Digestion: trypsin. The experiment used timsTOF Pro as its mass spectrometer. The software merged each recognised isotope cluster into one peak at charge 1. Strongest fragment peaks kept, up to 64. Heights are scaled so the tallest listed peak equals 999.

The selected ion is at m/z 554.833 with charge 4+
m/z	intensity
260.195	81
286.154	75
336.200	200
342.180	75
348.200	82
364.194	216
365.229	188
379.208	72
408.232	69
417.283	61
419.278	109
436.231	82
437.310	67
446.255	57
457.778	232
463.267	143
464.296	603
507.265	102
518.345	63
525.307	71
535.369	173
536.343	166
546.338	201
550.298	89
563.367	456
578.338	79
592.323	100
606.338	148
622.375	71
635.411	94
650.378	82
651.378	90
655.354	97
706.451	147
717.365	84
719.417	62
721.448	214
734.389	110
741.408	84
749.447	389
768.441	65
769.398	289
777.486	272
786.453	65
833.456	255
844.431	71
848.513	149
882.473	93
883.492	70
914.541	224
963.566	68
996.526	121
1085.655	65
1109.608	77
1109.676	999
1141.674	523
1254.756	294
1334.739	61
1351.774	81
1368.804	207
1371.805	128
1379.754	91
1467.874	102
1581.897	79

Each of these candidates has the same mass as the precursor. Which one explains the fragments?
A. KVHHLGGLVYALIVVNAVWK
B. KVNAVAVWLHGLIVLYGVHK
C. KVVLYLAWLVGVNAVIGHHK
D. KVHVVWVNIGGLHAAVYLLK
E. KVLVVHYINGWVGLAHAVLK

Chosen: D (KVHVVWVNIGGLHAAVYLLK). Ion matches (b and y): 1 for A, 0 for B, 1 for C, 17 for D and 1 for E.

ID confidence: confident
Peaks accounted for: y(2) +LK at 260.195; y(4) +YL at 536.343; y(5) +V at 635.411; y(6) +A at 706.451; y(7) +A at 777.486; y(8) +H at 914.541; y(8)++ at 457.778; y(11) +GGL at 1141.674; y(12) +I at 1254.756; y(13) +N at 1368.804; y(14) +V at 1467.874; b(3) +KVH at 365.229; b(4) +V at 464.296; b(5) +V at 563.367; b(6) +W at 749.447; b(7) +V at 848.513; b(15) at 1581.897; y(13)-NH3 at 1351.774; b(3)-NH3 at 348.200; b(5)-NH3 at 546.338; a(5) at 535.369; a(6) at 721.448; internal VW at 286.154; internal VHV at 336.200; internal GLHA at 379.208